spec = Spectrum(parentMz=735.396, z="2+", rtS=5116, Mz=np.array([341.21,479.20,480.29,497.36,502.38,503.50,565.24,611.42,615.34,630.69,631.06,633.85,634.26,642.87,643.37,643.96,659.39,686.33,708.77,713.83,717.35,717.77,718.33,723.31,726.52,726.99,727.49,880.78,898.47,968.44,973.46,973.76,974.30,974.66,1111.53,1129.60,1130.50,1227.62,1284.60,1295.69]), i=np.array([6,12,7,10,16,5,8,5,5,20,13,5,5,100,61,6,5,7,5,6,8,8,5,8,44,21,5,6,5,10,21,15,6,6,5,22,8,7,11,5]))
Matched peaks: 479.20: b(5)-H2O, 497.36: b(5), 502.38: y(4), 503.50: y(4)+i, 611.42: b(6), 615.34: y(5), 642.87: y(11)^2, 723.31: b(7)-NH3, 726.52: parent-H2O^2, 968.44: b(9), 973.46: y(8), 1284.60: y(11), 1295.69: b(12)
Match: ANPTLNEDITLIR (99%)
Mods: none
Monoisotopic mass: 1468.7886 Da
Intensity explained: 47%
Precursor neutral mass: 1468.777 Da
Stretches of unproven order: A1-N2, P3-L5, E7-D8, T10-I12

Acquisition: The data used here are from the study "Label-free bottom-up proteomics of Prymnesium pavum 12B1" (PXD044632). Sampled organism(s): Prymnesium parvum. Conditions of this sample: strain: 12B1; material: lyophilized cell pellet; extract: tryptic peptides (urea/SDS lysate). Protease: trypsin. Mass spectrometer: Orbitrap Fusion. Fragmentation method: CID. Fragments were measured at unit resolution, so match them within 0.5 m/z.